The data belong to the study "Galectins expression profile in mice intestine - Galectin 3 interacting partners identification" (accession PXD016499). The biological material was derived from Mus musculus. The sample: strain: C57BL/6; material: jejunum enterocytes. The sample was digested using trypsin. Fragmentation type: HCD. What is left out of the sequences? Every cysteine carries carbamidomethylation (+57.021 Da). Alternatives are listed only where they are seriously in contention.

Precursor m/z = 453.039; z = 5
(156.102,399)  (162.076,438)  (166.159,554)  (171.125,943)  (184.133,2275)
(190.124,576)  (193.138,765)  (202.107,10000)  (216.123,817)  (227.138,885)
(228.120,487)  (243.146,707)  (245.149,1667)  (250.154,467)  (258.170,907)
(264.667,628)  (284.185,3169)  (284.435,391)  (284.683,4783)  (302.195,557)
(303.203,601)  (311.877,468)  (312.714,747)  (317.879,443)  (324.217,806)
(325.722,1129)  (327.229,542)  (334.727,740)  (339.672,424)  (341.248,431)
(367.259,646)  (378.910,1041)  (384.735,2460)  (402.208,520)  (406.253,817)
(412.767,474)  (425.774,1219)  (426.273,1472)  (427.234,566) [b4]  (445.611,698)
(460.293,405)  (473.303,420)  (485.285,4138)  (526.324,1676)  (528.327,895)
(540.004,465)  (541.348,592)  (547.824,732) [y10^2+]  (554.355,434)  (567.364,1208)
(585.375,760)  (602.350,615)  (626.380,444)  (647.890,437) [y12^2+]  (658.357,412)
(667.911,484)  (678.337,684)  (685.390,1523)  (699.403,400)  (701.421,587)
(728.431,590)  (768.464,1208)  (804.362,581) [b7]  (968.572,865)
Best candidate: GRVNFDDYTVNLGGLKDHIK (confidence 0.60)
Measured neutral mass: 2260.159 Da